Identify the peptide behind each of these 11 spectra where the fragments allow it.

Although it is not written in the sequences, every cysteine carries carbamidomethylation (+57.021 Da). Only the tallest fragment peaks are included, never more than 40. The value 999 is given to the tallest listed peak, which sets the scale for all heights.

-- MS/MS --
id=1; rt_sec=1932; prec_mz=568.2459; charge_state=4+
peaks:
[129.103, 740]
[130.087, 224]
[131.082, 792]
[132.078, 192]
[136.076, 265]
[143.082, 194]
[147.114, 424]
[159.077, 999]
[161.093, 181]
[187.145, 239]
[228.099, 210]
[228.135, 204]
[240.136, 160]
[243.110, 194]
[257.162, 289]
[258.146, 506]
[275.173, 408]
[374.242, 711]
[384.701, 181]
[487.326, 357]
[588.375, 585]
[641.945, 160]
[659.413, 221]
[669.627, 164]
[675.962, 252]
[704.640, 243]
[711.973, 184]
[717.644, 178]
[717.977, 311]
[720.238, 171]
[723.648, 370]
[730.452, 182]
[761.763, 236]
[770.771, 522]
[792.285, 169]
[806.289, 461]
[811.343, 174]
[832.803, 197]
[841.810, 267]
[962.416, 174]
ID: TGSTSSKEDDYESDAATIVQK with a calcium ion in place of two protons (+37.947 Da); the site is not settled
ID confidence: good, 90%
Measured neutral mass: 2268.954 Da
Fragment assignments: 129.10 = y1-H2O | 130.09 = y1-NH3 | 131.08 = a2 | 136.08 = imm. Y | 143.08 = internal-AA | 147.11 = y1 | 159.08 = b2 | 228.10 = b3-H2O | 228.14 = internal-VQ | 257.16 = y2-H2O | 258.15 = y2-NH3 | 275.17 = y2 | 374.24 = y3 | 487.33 = y4 | 588.38 = y5 | 641.95 = y17+++ | 659.41 = y6 | 704.64 = y19+++ | 723.65 = y20+++ | 730.45 = y7 | 761.76 = b14-H2O++ | 770.77 = b14++ | 806.29 = b15++ | 811.34 = y14++ | 832.80 = b16-H2O++ | 841.81 = b16++ | 962.42 = y17++

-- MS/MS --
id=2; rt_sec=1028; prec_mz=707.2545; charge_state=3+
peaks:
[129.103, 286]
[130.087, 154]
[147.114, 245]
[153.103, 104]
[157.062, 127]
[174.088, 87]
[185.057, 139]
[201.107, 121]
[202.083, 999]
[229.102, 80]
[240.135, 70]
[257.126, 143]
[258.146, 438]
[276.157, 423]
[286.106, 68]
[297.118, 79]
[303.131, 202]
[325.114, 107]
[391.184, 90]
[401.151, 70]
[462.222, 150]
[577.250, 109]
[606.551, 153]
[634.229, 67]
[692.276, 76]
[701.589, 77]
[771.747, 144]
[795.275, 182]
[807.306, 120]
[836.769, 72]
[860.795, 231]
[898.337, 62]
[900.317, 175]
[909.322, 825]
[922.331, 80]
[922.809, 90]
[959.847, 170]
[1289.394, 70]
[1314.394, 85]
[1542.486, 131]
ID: SNTPMGDKDDDDDDDADEK, carrying a sodium ion in place of a proton (+21.982 Da) at an undetermined site
ID confidence: good, 90%
Measured neutral mass: 2118.742 Da
Fragment assignments: 129.10 = y1-H2O | 130.09 = y1-NH3 | 147.11 = y1 | 174.09 = a2 | 185.06 = b2-NH3 | 201.11 = internal-PM-CO | 202.08 = b2 | 229.10 = internal-PM | 258.15 = y2-H2O | 276.16 = y2 | 286.11 = b3-NH3 | 303.13 = b3 | 391.18 = y3 | 401.15 = internal-PMGD | 462.22 = y4 | 577.25 = y5 | 606.55 = y16+++ | 692.28 = y6 | 701.59 = precursor-NH3+++ | 795.28 = y14++ | 807.31 = y7 | 860.80 = y15++ | 900.32 = y16-H2O++ | 909.32 = y16++ | 922.33 = y8 | 922.81 = b17++ | 959.85 = y17++ | 1289.39 = y11

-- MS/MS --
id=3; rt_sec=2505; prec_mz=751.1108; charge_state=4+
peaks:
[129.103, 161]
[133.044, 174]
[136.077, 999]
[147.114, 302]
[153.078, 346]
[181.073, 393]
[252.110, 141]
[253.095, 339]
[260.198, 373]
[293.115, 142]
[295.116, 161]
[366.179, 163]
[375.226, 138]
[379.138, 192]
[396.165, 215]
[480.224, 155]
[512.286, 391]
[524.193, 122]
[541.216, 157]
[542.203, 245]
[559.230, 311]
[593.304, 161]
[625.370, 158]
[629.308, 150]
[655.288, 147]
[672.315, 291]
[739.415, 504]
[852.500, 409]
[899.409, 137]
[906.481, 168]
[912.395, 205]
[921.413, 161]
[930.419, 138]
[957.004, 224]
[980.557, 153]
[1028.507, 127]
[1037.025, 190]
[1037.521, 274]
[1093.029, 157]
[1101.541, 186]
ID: (+43.01)-HNTYLQECTGQREPTYQLNIHDIK
ID confidence: good, 90%
Measured neutral mass: 3000.414 Da
Fragment assignments: 129.10 = y1-H2O | 133.04 = imm. C(cam) | 136.08 = imm. Y | 147.11 = y1 | 153.08 = a1 | 181.07 = b1 | 253.10 = internal-HD | 260.20 = y2 | 295.12 = b2 | 366.18 = internal-IHD | 375.23 = y3 | 379.14 = b3-NH3 | 396.17 = b3 | 480.22 = internal-NIHD | 512.29 = y4 | 541.22 = b4-H2O | 542.20 = b4-NH3 | 559.23 = b4 | 625.37 = y5 | 655.29 = b5-NH3 | 672.32 = b5 | 739.42 = y6 | 852.50 = y7 | 906.48 = y15++ | 912.40 = b7-NH3 | 957.00 = y16++ | 980.56 = y8 | 1028.51 = y17-NH3++ | 1037.03 = y17++ | 1037.52 = y17++ isotope | 1093.03 = y18-NH3++ | 1101.54 = y18++

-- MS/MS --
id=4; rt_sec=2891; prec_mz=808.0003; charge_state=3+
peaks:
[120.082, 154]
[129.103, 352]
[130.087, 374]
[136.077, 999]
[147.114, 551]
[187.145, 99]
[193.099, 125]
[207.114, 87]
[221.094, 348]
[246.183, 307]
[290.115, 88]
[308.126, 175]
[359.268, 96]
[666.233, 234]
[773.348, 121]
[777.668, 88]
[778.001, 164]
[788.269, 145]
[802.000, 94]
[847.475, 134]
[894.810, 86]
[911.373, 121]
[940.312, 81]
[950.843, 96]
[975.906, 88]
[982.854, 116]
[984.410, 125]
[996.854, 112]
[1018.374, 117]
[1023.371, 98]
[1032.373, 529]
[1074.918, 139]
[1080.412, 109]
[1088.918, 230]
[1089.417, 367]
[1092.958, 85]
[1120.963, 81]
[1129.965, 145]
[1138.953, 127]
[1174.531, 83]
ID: YGSFFCDCGAKEDGSCLALVK, carrying a calcium ion in place of two protons (+37.947 Da) at an undetermined site
ID confidence: good, 90%
Measured neutral mass: 2420.979 Da
Fragment assignments: 120.08 = imm. F | 129.10 = y1-H2O | 130.09 = y1-NH3 | 136.08 = imm. Y | 147.11 = y1 | 193.10 = a2 | 221.09 = b2 | 246.18 = y2 | 290.12 = b3-H2O | 308.13 = b3 | 359.27 = y3 | 666.23 = b11++ | 788.27 = b13++ | 802.00 = precursor-H2O+++ | 847.48 = y8 | 940.31 = b16++ | 984.41 = y17++ | 996.85 = b17++ | 1023.37 = b18-H2O++ | 1032.37 = b18++ | 1080.41 = b19-NH3++ | 1088.92 = b19++ | 1089.42 = b19++ isotope | 1120.96 = y20-H2O++ | 1129.97 = y20++

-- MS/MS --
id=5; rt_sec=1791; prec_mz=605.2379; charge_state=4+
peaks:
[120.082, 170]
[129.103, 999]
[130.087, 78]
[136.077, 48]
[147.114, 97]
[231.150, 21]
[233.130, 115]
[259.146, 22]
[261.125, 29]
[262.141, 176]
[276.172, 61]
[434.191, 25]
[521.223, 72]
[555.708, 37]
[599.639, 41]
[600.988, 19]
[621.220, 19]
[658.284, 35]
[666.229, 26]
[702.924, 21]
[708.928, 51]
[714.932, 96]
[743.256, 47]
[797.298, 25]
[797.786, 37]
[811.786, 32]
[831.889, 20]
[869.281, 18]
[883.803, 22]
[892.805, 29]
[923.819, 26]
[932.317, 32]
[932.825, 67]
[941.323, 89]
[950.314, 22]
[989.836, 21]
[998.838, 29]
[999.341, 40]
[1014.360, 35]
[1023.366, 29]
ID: FKPYCNFDKYDEDHSGDDK and a calcium ion in place of two protons (+37.947 Da), position not fixed by the fragments
ID confidence: tentative, 40%
Measured neutral mass: 2416.922 Da
Fragment assignments: 120.08 = imm. F | 129.10 = y1-H2O | 130.09 = y1-NH3 | 136.08 = imm. Y | 147.11 = y1 | 259.15 = b2-NH3 | 262.14 = y2 | 276.17 = b2 | 434.19 = y4 | 521.22 = y5 | 555.71 = b8++ | 600.99 = precursor-NH3++++ | 658.28 = y6 | 714.93 = y17+++ | 932.83 = y15-H2O++ | 1014.36 = y16-H2O++ | 1023.37 = y16++

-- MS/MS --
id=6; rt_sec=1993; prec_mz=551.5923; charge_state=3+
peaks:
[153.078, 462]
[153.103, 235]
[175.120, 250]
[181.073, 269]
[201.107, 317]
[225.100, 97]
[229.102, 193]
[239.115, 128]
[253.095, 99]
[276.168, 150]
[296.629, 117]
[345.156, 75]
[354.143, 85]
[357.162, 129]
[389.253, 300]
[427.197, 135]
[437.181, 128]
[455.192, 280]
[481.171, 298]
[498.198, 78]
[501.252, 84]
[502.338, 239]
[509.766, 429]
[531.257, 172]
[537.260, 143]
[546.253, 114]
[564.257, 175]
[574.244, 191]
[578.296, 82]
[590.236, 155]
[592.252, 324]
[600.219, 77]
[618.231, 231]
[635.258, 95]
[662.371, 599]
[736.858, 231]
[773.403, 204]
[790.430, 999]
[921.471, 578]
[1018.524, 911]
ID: (+43.01)-HTTDHPMQCILTR
ID confidence: good, 85%
Measured neutral mass: 1651.755 Da
Fragment assignments: 153.08 = a1 | 175.12 = y1 | 181.07 = b1 | 201.11 = internal-PM-CO | 225.10 = internal-DH-CO | 229.10 = internal-PM | 253.10 = internal-DH | 276.17 = y2 | 354.14 = internal-TDH | 357.16 = internal-PMQ | 389.25 = y3 | 455.19 = internal-TTDH | 498.20 = b4 | 501.25 = y8-NH3++ | 502.34 = y4 | 509.77 = y8++ | 578.30 = y9++ | 635.26 = b5 | 662.37 = y5 | 736.86 = y12++ | 773.40 = y6-NH3 | 790.43 = y6 | 921.47 = y7 | 1018.52 = y8

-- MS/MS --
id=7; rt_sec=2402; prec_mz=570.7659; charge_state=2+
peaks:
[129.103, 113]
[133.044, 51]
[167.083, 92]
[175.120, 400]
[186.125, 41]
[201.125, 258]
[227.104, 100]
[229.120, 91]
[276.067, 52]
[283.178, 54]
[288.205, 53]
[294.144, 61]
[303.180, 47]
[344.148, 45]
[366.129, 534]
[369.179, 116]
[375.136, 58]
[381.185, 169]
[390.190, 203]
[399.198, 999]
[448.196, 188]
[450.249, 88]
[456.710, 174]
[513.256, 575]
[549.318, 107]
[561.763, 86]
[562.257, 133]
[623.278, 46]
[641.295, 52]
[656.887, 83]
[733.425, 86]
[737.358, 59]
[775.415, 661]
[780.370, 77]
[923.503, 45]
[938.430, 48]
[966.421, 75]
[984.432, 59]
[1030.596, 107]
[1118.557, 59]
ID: DLDPEVFQR with a sodium ion in place of a proton (+21.982 Da); the site is not settled
ID confidence: good, 90%
Measured neutral mass: 1139.517 Da
Fragment assignments: 175.12 = y1 | 201.13 = a2 | 229.12 = b2 | 303.18 = y2 | 344.15 = b3 | 399.20 = y6++ | 448.20 = y7-NH3++ | 450.25 = y3 | 456.71 = y7++ | 513.26 = y8++ | 549.32 = y4 | 561.76 = precursor-H2O++ | 562.26 = precursor-NH3++ | 780.37 = y6-NH3 | 938.43 = a8 | 966.42 = b8

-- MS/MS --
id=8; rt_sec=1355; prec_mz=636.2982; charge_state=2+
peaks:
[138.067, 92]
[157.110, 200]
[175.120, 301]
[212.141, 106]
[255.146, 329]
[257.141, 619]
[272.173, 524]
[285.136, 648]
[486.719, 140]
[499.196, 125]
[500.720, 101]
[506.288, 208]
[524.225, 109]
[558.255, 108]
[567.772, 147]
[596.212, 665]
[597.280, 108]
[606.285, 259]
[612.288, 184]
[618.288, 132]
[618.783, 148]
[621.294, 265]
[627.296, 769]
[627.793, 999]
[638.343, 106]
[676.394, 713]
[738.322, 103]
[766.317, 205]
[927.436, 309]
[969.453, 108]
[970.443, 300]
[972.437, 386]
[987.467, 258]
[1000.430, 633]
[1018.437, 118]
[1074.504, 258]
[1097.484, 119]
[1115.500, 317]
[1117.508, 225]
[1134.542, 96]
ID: HFSSDAVPHPR, carrying a sodium ion in place of a proton (+21.982 Da) at an undetermined site
ID confidence: good, 90%
Measured neutral mass: 1270.582 Da
Fragment assignments: 157.11 = y1-H2O | 175.12 = y1 | 255.15 = y2-NH3 | 257.14 = a2 | 272.17 = y2 | 285.14 = b2 | 500.72 = b9++ | 506.29 = y4 | 567.77 = y10++ | 596.21 = b5 | 627.30 = precursor-H2O++ | 627.79 = precursor-NH3++ | 676.39 = y6 | 738.32 = a7 | 766.32 = b7 | 969.45 = y9-H2O | 970.44 = y9-NH3 | 972.44 = a9 | 987.47 = y9 | 1000.43 = b9 | 1097.48 = b10 | 1117.51 = y10-NH3 | 1134.54 = y10

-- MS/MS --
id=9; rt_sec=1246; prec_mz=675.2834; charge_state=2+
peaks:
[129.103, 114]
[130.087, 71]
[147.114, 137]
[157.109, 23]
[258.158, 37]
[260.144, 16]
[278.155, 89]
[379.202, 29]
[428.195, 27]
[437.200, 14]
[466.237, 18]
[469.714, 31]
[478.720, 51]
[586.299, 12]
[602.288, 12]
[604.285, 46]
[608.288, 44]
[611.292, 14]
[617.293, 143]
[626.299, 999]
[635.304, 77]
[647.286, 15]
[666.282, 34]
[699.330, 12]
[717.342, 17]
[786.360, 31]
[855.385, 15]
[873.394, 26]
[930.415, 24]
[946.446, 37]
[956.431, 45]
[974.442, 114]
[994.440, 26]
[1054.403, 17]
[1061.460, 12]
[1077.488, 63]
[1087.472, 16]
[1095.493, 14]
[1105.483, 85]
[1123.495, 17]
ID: RTPSSGMS(+79.97)STMK
ID confidence: good, 95%
Measured neutral mass: 1348.552 Da
Fragment assignments: 129.10 = y1-H2O | 130.09 = y1-NH3 | 147.11 = y1 | 258.16 = b2 | 260.14 = y2-H2O | 278.16 = y2 | 379.20 = y3 | 437.20 = b9-H3PO4++ | 466.24 = y4 | 586.30 = b6 | 626.30 = precursor-H3PO4++ | 666.28 = precursor-H2O++ | 699.33 = b7-H2O | 717.34 = b7 | 786.36 = b8-H3PO4 | 873.39 = b9-H3PO4 | 974.44 = b10-H3PO4 | 994.44 = y10-H3PO4 | 1054.40 = b10-H2O | 1095.49 = y11-H3PO4 | 1105.48 = b11-H3PO4

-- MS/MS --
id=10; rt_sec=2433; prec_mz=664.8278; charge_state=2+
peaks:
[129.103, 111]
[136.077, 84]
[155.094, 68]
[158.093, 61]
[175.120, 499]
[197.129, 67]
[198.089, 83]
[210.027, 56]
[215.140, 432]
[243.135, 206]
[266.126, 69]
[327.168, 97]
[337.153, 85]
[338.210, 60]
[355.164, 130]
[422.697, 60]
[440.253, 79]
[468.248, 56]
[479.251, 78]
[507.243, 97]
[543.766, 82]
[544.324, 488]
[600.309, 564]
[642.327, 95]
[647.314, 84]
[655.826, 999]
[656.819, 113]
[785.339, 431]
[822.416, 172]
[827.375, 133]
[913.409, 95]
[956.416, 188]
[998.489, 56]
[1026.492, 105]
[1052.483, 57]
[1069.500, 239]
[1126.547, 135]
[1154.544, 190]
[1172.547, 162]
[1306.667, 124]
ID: ELLEYDLQQR with a sodium ion in place of a proton (+21.982 Da) (unlocalised)
ID confidence: good, 90%
Measured neutral mass: 1327.641 Da
Fragment assignments: 136.08 = imm. Y | 158.09 = y1-NH3 | 175.12 = y1 | 215.14 = a2 | 243.14 = b2 | 338.21 = b3-H2O | 479.25 = a4 | 507.24 = b4 | 543.77 = y8++ | 544.32 = y4 | 600.31 = y9++ | 642.33 = y5-NH3 | 655.83 = precursor-H2O++ | 785.34 = b6 | 822.42 = y6 | 956.42 = y7-NH3 | 998.49 = a8 | 1026.49 = b8 | 1069.50 = y8-NH3 | 1126.55 = a9 | 1154.54 = b9

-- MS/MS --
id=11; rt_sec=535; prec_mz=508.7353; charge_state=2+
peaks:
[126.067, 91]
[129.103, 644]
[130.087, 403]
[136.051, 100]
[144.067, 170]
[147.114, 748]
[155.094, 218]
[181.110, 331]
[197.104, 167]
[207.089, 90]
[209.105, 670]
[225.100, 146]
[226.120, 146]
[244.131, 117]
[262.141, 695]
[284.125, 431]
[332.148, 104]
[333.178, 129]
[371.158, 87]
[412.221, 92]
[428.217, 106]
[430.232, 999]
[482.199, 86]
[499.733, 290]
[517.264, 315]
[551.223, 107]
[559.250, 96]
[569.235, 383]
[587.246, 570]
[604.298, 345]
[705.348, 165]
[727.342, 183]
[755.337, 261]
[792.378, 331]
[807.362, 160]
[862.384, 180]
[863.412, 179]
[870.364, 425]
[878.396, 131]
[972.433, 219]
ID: H(+15.99)ASTSSPADK
ID confidence: good, 90%
Measured neutral mass: 1015.456 Da
Fragment assignments: 126.07 = a1 | 129.10 = y1-H2O | 130.09 = y1-NH3 | 147.11 = y1 | 197.10 = a2 | 207.09 = b2-H2O | 225.10 = b2 | 244.13 = y2-H2O | 262.14 = y2 | 284.13 = internal-PAD | 333.18 = y3 | 371.16 = internal-SPAD | 412.22 = y4-H2O | 430.23 = y4 | 482.20 = b5-H2O | 499.73 = precursor-H2O++ | 517.26 = y5 | 559.25 = a6 | 569.24 = b6-H2O | 587.25 = b6 | 604.30 = y6 | 705.35 = y7 | 727.34 = a8 | 755.34 = b8 | 792.38 = y8 | 863.41 = y9 | 870.36 = b9

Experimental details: The proteins underwent trypsin digestion. The measurements used Orbitrap Exploris 480 as the mass spectrometer and HCD for fragmentation.